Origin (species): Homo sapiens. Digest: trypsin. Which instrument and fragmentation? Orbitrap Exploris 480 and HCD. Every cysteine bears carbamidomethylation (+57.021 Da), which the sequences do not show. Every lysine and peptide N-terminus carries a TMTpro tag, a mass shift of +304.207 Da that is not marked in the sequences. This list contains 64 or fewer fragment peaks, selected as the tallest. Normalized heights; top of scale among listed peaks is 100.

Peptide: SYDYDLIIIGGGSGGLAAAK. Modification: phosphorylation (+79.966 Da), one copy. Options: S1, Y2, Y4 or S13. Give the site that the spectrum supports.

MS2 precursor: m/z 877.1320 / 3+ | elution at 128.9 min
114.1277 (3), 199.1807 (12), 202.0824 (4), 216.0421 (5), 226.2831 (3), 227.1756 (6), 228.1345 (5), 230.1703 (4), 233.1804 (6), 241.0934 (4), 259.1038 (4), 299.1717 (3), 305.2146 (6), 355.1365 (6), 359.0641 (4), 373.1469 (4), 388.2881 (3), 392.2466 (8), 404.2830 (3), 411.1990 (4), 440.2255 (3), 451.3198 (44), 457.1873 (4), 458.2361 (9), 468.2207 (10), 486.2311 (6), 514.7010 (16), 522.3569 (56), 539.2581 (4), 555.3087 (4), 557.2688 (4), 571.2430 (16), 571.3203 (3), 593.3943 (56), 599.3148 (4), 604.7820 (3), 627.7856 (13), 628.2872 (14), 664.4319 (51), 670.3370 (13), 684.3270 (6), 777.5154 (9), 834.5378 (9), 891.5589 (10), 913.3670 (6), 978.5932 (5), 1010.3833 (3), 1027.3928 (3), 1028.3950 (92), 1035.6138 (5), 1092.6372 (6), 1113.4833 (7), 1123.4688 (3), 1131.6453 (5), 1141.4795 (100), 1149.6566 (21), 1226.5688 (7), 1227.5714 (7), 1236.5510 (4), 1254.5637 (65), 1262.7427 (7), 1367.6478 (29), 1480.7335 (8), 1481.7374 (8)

b2 at 555.3087 and b3 at 670.3370 can be matched with the modification on Y4, but not with it on Y2. The signal assigned to b1 at 392.2466, b2 at 555.3087 and b3 at 670.3370 is compatible with Y4 and not with S1. The site that agrees with b5 at 1028.3950, b6 at 1141.4795 and b7 at 1254.5637 is Y4 and not S13. The modification resides on Y4; written in full, SYDY(+79.97)DLIIIGGGSGGLAAAK.

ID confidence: 98%
Annotation: 199.1807 [LI-CO internal]; 202.0824 [GGS internal]; 216.0421 [Imm-Y(ph)]; 227.1756 [LI internal]; 228.1345 [IGG internal]; 259.1038 [GGGS internal]; 299.1717 [GGLA internal]; 305.2146 [cleaved tag]; 359.0641 [DY(+79.97) internal]; 392.2466 [b1]; 451.3198 [y1]; 522.3569 [y2]; 555.3087 [b2]; 593.3943 [y3]; 664.4319 [y4]; 670.3370 [b3]; 777.5154 [y5]; 834.5378 [y6]; 891.5589 [y7]; 913.3670 [b4]; 978.5932 [y8]; 1010.3833 [b5-H2O]; 1028.3950 [b5]; 1035.6138 [y9]; 1092.6372 [y10]; 1113.4833 [a6]; 1123.4688 [b6-H2O]; 1131.6453 [y11-H2O]; 1141.4795 [b6]; 1149.6566 [y11]; 1226.5688 [a7]; 1227.5714 [a7 iso1]; 1236.5510 [b7-H2O]; 1254.5637 [b7]; 1262.7427 [y12]; 1367.6478 [b8]; 1480.7335 [b9]; 1481.7374 [b9 iso1]